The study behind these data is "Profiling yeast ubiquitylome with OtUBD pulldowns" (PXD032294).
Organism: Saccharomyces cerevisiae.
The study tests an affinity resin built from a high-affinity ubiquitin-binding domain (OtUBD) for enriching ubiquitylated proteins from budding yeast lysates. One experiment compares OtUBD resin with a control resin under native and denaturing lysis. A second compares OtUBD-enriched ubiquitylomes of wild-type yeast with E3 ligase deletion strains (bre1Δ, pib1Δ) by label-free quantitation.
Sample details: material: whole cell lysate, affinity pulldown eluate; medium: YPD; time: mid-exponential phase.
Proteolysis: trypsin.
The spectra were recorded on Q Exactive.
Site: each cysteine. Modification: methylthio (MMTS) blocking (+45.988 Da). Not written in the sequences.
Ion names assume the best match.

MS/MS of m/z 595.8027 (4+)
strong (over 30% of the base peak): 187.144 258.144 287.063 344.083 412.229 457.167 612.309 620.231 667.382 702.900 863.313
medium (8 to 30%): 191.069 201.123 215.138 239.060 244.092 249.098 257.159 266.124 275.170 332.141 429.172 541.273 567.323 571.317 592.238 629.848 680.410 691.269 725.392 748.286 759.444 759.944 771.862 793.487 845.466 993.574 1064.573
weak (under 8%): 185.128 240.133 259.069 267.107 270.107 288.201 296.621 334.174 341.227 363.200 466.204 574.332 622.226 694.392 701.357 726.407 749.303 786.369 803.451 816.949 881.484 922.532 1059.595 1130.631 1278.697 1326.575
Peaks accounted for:
- 185.128: int IA
- 244.092: int AGD
- 249.098: int EH-H2O
- 257.159: y2-H2O
- 258.144: y2-NH3
- 259.069: a2
- 266.124: int HQ
- 267.107: int EH
- 275.170: y2
- 287.063: b2
- 334.174: int GLY
- 341.227: int ALR
- 344.083: b3
- 363.200: y6++
- 412.229: y3
- 429.172: a4
- 457.167: b4
- 466.204: int AEHQ
- 541.273: y4
- 592.238: a5
- 612.309: y5
- 620.231: b5
- 667.382: y11++
- 691.269: b6
- 694.392: y12-NH3++
- 702.900: y12++
- 725.392: y6
- 748.286: b7
- 759.444: y13++
- 759.944: y13++ isotope
- 771.862: b14++
- 816.949: y14++
- 845.466: y15++
- 863.313: b8
- 1064.573: y9
Shortlist:
1) CHGLYAGDIALRPEILAEHQK: near certain, 99%
Modifications: only the fixed ones; Formula: C104H166N30O30S2; Calculated mass: 2379.1828 Da; Backbone bonds with an ion: 16 of 20; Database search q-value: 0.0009; Protein: Fructose-bisphosphate aldolase (FBA1, P14540); Observed mass: 2379.182 Da; Peptide ends: one end was not made by the enzyme; Order not shown by the fragments: C1-H2, L11-R12, P13-E14, Q20-K21